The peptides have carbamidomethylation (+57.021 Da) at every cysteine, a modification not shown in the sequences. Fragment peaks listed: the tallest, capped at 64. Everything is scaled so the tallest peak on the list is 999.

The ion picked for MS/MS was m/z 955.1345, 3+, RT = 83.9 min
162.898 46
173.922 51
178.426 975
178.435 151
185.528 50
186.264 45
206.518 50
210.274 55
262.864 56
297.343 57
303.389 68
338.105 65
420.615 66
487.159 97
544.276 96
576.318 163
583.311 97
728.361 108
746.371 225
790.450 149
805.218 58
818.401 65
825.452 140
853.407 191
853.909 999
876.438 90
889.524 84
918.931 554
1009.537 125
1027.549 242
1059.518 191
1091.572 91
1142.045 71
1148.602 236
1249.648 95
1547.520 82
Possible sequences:
* TTPPSVYPLAPGCGDTTGS[Formyl]SVTLGCLVK, probability 0.20
* TTPPSVYPLAPGCGDTTGSS[Formyl]VTLGCLVK, probability 0.20
Observed mass: 2862.382 Da
Assignments for the first candidate:
162.898 46 unassigned
173.922 51 unassigned
178.426 975 unassigned
178.435 151 unassigned
185.528 50 unassigned
186.264 45 unassigned
206.518 50 unassigned
210.274 55 unassigned
262.864 56 unassigned
297.343 57 unassigned
303.389 68 unassigned
338.105 65 unassigned
420.615 66 unassigned
487.159 97 internal PGCGD
544.276 96 internal PPSVY
576.318 163 y5
583.311 97 b6
728.361 108 b7-H2O
746.371 225 b7
790.450 149 y7
805.218 58 unassigned
818.401 65 unassigned
825.452 140 unassigned
853.407 191 unassigned
853.909 999 unassigned
876.438 90 unassigned
889.524 84 y8
918.931 554 y18^2
1009.537 125 b10-H2O
1027.549 242 b10
1059.518 191 y21^2
1091.572 91 y10
1142.045 71 unassigned
1148.602 236 y11
1249.648 95 y12
1547.520 82 unassigned

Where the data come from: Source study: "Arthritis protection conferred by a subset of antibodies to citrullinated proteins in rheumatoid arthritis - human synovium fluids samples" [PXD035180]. Sample: Homo sapiens. Experimental condition: material: synovial fluid, immunoprecipitated; clinical group: rheumatoid arthritis. For digestion, trypsin was used. The instrument was Orbitrap Fusion Lumos, and the fragmentation method was HCD.